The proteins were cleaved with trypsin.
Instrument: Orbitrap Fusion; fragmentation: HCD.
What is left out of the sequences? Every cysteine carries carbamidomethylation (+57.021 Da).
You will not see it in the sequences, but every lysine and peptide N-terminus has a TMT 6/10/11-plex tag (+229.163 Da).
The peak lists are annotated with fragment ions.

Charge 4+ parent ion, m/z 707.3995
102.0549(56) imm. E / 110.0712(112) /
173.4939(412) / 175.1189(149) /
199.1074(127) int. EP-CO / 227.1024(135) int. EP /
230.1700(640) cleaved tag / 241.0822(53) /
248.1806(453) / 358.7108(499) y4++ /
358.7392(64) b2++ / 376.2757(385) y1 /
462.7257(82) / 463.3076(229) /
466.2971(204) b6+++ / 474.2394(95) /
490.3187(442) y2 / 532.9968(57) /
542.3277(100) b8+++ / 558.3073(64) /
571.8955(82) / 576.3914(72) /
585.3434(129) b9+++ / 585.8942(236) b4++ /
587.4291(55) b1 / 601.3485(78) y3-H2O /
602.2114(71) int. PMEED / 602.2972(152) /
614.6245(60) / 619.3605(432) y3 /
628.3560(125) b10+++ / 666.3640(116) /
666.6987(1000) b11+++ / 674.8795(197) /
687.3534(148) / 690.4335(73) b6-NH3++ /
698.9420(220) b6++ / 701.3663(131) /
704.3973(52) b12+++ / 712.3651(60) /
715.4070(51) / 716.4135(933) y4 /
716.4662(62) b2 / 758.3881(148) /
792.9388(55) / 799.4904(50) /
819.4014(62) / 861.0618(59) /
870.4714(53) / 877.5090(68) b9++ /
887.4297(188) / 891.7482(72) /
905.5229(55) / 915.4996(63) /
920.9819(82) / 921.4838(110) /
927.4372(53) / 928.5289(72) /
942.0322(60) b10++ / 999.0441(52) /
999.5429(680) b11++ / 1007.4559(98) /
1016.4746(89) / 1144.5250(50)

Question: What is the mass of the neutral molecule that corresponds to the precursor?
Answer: 2825.569 Da, from (m/z − 1.00728) × 4.

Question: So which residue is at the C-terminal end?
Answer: Lysine (K).

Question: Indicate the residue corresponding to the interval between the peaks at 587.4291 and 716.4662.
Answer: Taking the difference yields 129.0371, in agreement with glutamate (E), residue mass 129.0426.

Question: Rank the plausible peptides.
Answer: KEPKPEPMEEDLPENK
Confidence: 99%
Next best: nothing close
Likely also present: QAEEAEEQANTNLSK/3 at m/z 707.37, with y2 463.3076, b3 558.3073, y3 576.3914, b4 687.3534, b5 758.3881, b6 887.4297, y6 905.5229, b7 1016.4746, b8 1144.5250